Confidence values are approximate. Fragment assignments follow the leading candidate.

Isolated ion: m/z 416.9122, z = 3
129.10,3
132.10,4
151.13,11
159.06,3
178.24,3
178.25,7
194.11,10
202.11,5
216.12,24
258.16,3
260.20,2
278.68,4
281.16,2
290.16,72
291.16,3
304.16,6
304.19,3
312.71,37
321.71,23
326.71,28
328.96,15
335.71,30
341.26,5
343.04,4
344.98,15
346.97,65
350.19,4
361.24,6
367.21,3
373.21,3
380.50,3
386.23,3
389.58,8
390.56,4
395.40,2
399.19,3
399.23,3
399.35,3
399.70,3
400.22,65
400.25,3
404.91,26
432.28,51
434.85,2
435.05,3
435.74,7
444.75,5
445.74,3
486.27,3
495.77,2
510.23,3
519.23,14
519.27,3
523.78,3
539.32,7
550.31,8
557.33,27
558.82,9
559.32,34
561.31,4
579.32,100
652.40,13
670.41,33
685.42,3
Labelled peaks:
132.10,y1 +L
260.20,y2 +K
361.24,y3 +T
432.28,y4 +A
579.32,y5 +M[+15.9949]
290.16,y5(2+)
341.26,b3 +KVL
557.33,b5 +DT
670.41,b6 +I
335.71,b6(2+)
444.75,b8(2+) +M[+15.9949]A
559.32,b10(2+) +TK
561.31,y5-18
258.16,y5-64(2+)
281.16,y5-18(2+)
445.74,y8-18(2+)
539.32,b5-18
652.40,b6-18
326.71,b6-18(2+)
400.22,b7-18(2+)
435.74,b8-18(2+)
486.27,b9-18(2+)
550.31,b10-18(2+)
Suggested sequence: KVLDTIM[+15.9949]ATKL, almost certain
Error: -0.9 ppm
Matched intensity: 59%
Backbone bonds with an ion: 7 of 10
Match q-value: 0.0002
From protein: Protein mono-ADP-ribosyltransferase PARP14 (PARP14, Q460N5)
Location: 278-288
Precursor neutral mass: 1247.715 Da
Order not fixed by the main ion series: K1-L3, D4-T5

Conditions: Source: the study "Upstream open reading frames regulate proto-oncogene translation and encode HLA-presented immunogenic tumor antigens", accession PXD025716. The sample was sourced from Homo sapiens. Recorded for this sample: material: CD34-enriched hematopoietic progenitor cells from mobilized blood; clinical group: benign (no hematological malignancy); extract: HLA class I peptides (W6/32 immunoaffinity); method: nano-LC-MS/MS, Orbitrap Fusion Lumos, CID, positive. No protease step here; the peptides were measured undigested. Tandem mass spectra were obtained by CID.